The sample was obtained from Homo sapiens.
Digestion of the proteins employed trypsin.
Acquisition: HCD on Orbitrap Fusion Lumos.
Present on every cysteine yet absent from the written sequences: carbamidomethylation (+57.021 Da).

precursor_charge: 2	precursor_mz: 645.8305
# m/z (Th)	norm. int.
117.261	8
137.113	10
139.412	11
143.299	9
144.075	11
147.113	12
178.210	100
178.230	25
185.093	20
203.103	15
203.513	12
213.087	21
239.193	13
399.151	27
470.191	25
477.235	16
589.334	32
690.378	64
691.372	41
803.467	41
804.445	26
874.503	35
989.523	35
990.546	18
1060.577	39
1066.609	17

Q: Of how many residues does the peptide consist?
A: Its length is 11 residues.

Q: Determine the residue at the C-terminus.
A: Lysine, written K.

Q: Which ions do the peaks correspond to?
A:
147.113 y1
589.334 y4
690.378 y5
803.467 y6
874.503 y7
989.523 y8
1060.577 y9
213.087 b2-H2O
399.151 b4-H2O
470.191 b5-H2O
203.103 a2

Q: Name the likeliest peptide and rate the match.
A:
- ETADAITK(gg)EAK | 0.95

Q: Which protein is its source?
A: Receptor expression-enhancing protein 5 (REEP5, Q00765), residues 165 to 175.

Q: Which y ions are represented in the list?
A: y1, y4, y5, y6, y7, y8 and y9.

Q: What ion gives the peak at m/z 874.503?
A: m/z 874.503 is assigned as y7, that is, the last 7 residues (AITKEAK), charge 1+.